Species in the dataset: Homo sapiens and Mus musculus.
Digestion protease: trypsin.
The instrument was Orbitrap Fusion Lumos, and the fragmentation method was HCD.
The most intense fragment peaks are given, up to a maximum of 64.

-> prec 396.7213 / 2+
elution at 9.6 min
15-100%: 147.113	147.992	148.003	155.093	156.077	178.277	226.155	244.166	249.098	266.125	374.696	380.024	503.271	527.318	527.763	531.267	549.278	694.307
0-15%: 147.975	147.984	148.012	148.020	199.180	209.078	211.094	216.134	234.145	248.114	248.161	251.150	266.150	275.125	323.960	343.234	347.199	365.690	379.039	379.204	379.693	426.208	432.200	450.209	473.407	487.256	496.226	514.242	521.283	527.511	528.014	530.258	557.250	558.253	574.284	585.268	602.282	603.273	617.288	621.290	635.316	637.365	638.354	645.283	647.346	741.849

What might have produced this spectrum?
HQPSVPK (very high)

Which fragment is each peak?
147.113 is y1 | 244.166 is y2 | 343.234 is y3 | 527.318 is y5 | 266.125 is b2 | 450.209 is b4 | 549.278 is b5 | 226.155 is y2-H2O | 637.365 is y6-H2O | 638.354 is y6-NH3 | 248.114 is b2-H2O | 249.098 is b2-NH3 | 432.200 is b4-H2O | 531.267 is b5-H2O | 521.283 is a5

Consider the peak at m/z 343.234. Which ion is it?
The signal at m/z 343.234 corresponds to y3, namely the last 3 residues (VPK), charge 1+.

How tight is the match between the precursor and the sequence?
The theoretical value, m/z 396.7218, yields a relative error of -1.2 ppm.